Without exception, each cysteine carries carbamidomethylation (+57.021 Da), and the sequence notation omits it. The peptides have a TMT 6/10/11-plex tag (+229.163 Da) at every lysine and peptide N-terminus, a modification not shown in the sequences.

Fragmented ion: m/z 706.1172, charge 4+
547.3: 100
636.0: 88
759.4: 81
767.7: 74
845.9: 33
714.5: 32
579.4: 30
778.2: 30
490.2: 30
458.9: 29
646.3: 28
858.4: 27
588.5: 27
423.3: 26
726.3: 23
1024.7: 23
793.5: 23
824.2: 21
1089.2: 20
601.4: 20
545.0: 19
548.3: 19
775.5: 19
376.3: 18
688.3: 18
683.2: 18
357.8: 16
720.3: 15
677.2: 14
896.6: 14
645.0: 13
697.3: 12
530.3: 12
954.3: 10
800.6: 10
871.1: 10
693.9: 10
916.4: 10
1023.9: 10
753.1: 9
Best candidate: GTNVLMADGSIECIENIEVGNK (99%)
PTMs: only the fixed ones | Chemical formula: C113[13C]8H203N29[15N]2O41S2 | Calculated monoisotopic mass: 2820.4403 Da | Share of listed intensity explained: 50% | Bonds covered: 11 of 21 | From protein: V-type proton ATPase catalytic subunit A (VMA1, P17255) | Protein's organism: Saccharomyces cerevisiae | Order not shown by the fragments: G1-V4, M6-A7, D8-S10, E12-I14, E15-I17
Fragment ions: [(376.3, "y1"), (490.2, "y2"), (530.3, "y3-NH3"), (547.3, "y3"), (548.3, "y3 M+1"), (601.4, "b4"), (636.0, "b11-H2O^2+"), (645.0, "b11^2+"), (646.3, "y4"), (714.5, "b5"), (767.7, "y11^2+"), (775.5, "y5"), (824.2, "y12^2+"), (845.9, "b14^2+"), (916.4, "b7")]

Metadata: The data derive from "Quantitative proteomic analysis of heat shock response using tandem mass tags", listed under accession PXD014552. The sample under study is from Saccharomyces cerevisiae. Experimental condition: run type: fraction series; method: TMT 2-plex, multinotch SPS-MS3, Orbitrap Fusion; fraction: super-fraction 12. Low-resolution MS/MS; allow 0.5 m/z on fragment masses.